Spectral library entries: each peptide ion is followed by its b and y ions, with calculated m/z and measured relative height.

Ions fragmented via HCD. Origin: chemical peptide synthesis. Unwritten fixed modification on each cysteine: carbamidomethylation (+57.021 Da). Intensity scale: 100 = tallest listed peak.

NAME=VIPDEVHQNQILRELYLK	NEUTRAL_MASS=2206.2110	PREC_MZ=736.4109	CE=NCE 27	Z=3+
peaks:
998.037: 100 (y16^2+) | 777.941: 11 (y12^2+) | 213.160: 10 (b2) | 891.997: 8 (y14^2+) | 949.510: 6 (y15^2+) | 147.113: 5 (y1)
709.412: 3 (y11^2+) | 827.475: 3 (y13^2+)

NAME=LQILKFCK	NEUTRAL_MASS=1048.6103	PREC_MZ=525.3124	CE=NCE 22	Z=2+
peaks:
808.475: 100 (y6) | 242.150: 84 (b2) | 695.391: 43 (y5) | 468.770: 24 (y7^2+) | 355.234: 22 (b3) | 582.307: 17 (y4)
454.212: 15 (y3) | 404.741: 8 (y6^2+) | 468.318: 7 (b4) | 147.113: 6 (y1) | 903.512: 6 (b7) | 307.143: 4 (y2)
936.534: 4 (y7) | 743.481: 3 (b6)

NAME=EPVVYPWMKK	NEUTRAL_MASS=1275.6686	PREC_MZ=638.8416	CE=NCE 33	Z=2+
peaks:
689.380: 100 (y5) | 852.444: 66 (y6) | 951.512: 25 (y7) | 406.248: 17 (y3) | 275.208: 16 (y2) | 1050.580: 12 (y8)
592.328: 10 (y4) | 147.113: 9 (y1) | 574.320: 8 (y9^2+) | 426.725: 5 (y6^2+) | 227.103: 4 (b2) | 326.171: 4 (b3)
345.194: 4 (y5^2+) | 425.239: 3 (b4) | 476.260: 3 (y7^2+) | 525.794: 3 (y8^2+) | 588.303: 1 (b5)

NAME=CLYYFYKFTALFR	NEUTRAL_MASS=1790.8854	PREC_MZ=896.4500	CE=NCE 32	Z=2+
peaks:
274.122: 100 (b2) | 437.185: 84 (b3) | 1045.583: 79 (y8) | 1192.651: 72 (y9) | 1355.715: 59 (y10) | 882.520: 51 (y7)
754.425: 46 (y6) | 1518.778: 37 (y11) | 678.361: 20 (y10^2+) | 175.119: 18 (y1) | 607.356: 18 (y5) | 759.893: 17 (y11^2+)
600.249: 14 (b4) | 596.829: 12 (y9^2+) | 322.187: 10 (y2) | 506.309: 10 (y4) | 435.271: 8 (y3)

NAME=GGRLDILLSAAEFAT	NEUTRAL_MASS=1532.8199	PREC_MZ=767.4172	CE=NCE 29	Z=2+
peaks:
1196.663: 100 (b12) | 534.314: 54 (b11^2+) | 838.515: 52 (b8) | 598.835: 35 (b12^2+) | 498.795: 33 (b10^2+) | 1067.621: 32 (b11)
996.584: 31 (b10) | 725.430: 30 (b7) | 925.547: 21 (b9) | 612.346: 18 (b6) | 1343.732: 17 (b13) | 191.103: 16 (y2)
463.277: 15 (b9^2+) | 499.262: 14 (b5) | 338.171: 12 (y3) | 120.066: 8 (y1) | 419.761: 8 (b8^2+) | 672.370: 8 (b13^2+)
538.251: 4 (y5) | 467.214: 3 (y4) | 707.888: 3 (b14^2+) | 271.151: 2 (b3) | 363.219: 2 (b7^2+) | 384.235: 2 (b4)
696.320: 2 (y7) | 1414.769: 1 (b14)

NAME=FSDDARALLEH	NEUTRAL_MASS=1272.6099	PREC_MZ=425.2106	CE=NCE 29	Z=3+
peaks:
563.778: 100 (y10^2+) | 156.077: 73 (y1) | 405.235: 38 (y7^2+) | 520.262: 33 (y9^2+) | 462.749: 11 (y8^2+) | 285.119: 10 (y2)
235.108: 8 (b2) | 398.203: 7 (y3) | 582.325: 3 (y5) | 350.135: 2 (b3) | 465.162: 1 (b4) | 924.490: 1 (y8)
989.505: 1 (b9)

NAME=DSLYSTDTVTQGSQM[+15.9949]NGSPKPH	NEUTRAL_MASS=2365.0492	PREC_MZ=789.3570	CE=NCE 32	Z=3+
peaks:
253.130: 100 (y2) | 944.429: 64 (y18^2+) | 316.150: 60 (b3) | 156.077: 56 (y1) | 203.066: 56 (b2) | 478.277: 56 (y4)
692.817: 52 (y13^2+) | 1155.521: 46 (y11) | 1025.960: 36 (y19^2+) | 736.374: 26 (y7) | 883.409: 26 (y8) | 1384.627: 24 (y13)
850.389: 22 (y16^2+) | 900.913: 22 (y17^2+) | 622.331: 20 (y6) | 578.264: 16 (y11^2+) | 742.352: 16 (y14^2+) | 792.875: 14 (y15^2+)
1098.500: 14 (y10) | 479.214: 12 (b4) | 565.309: 12 (y5) | 1283.580: 12 (y12) | 667.293: 10 (b6) | 566.246: 8 (b5)
642.294: 8 (y12^2+) | 381.224: 6 (y3) | 1011.468: 6 (y9) | 549.753: 4 (y10^2+)

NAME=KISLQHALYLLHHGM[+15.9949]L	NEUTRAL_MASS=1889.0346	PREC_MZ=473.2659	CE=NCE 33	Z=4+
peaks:
389.732: 100 (b7^2+) | 537.975: 92 (b14^3+) | 354.214: 86 (b6^2+) | 132.102: 82 (y1) | 446.274: 72 (b8^2+) | 527.806: 68 (b9^2+)
570.361: 36 (b5) | 473.218: 34 (y4) | 610.277: 30 (y5) | 584.348: 28 (b10^2+) | 473.282: 26 (b12^3+) | 586.987: 22 (b15^3+)
518.968: 20 (b13^3+) | 242.186: 18 (b2) | 709.419: 18 (b12^2+) | 723.361: 16 (y6) | 660.848: 12 (y11^2+) | 279.137: 10 (y2)
550.292: 8 (y14^3+) | 587.987: 8 (y15^3+) | 707.420: 8 (b6) | 778.457: 8 (b7) | 836.445: 8 (y7) | 362.184: 6 (y6^2+)
640.890: 6 (b11^2+) | 824.935: 6 (y14^2+) | 891.541: 6 (b8) | 999.508: 6 (y8) | 1054.604: 6 (b9) | 1280.772: 6 (b11)
305.642: 4 (y5^2+) | 329.218: 4 (b3) | 336.159: 4 (y3) | 806.460: 4 (b14^2+)

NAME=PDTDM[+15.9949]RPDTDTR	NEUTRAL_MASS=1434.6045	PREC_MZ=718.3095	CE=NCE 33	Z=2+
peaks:
276.167: 100 (y2) | 1160.452: 24 (b10) | 504.232: 15 (y8^2+) | 612.270: 15 (y10^2+) | 492.241: 9 (y4) | 704.321: 6 (y6)
732.298: 6 (b6) | 175.119: 5 (y1) | 944.378: 5 (b8) | 429.162: 2 (b4) | 213.087: 1 (b2) | 430.715: 1 (y7^2+)

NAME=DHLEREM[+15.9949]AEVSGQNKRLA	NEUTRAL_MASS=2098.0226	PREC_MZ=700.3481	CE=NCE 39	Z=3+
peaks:
253.093: 100 (b2) | 873.490: 52 (y8) | 786.458: 24 (y7) | 972.559: 18 (y9) | 464.203: 15 (b7^2+) | 366.177: 14 (b3)
601.378: 14 (y5) | 564.243: 12 (b9^2+) | 437.249: 11 (y8^2+) | 359.240: 9 (y3) | 390.685: 9 (b6^2+) | 487.335: 8 (y4)
499.722: 8 (b8^2+) | 729.437: 7 (y6) | 393.733: 6 (y7^2+) | 923.976: 6 (y16^2+) | 486.783: 4 (y9^2+) | 495.220: 4 (b4)
780.363: 4 (b6) | 867.434: 4 (y15^2+) | 1101.601: 4 (y10) | 1127.479: 3 (b9) | 1172.638: 3 (y11) | 203.139: 2 (y2)
301.193: 2 (y5^2+) | 326.164: 2 (b5^2+) | 651.321: 2 (b5) | 802.912: 2 (y14^2+) | 613.777: 1 (b10^2+)